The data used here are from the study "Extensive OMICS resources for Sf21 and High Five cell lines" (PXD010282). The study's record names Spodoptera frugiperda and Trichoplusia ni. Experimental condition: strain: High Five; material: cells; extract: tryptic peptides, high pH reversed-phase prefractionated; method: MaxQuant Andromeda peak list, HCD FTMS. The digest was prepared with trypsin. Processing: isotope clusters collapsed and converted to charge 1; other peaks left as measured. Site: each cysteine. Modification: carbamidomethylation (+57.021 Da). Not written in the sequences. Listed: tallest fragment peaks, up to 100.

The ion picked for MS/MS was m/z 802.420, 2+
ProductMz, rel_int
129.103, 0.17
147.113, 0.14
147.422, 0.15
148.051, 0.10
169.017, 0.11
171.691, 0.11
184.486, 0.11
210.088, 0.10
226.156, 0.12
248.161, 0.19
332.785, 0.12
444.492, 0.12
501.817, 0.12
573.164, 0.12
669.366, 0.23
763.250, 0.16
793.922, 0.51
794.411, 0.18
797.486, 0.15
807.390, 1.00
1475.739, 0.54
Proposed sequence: KPTDNLKPEGEFTK
Match confidence: very likely, 90%
Chemical formula: C71H114N18O24
Monoisotopic mass: 1602.8253 Da
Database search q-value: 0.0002
Precursor neutral mass: 1602.825 Da
Residues the ladder does not order: T3-K7, P8-F12
Annotated peaks: 147.11: y1, 248.16: y2, 807.39: y7, 1475.74: y13, 226.16: b2, 129.10: y1-H2O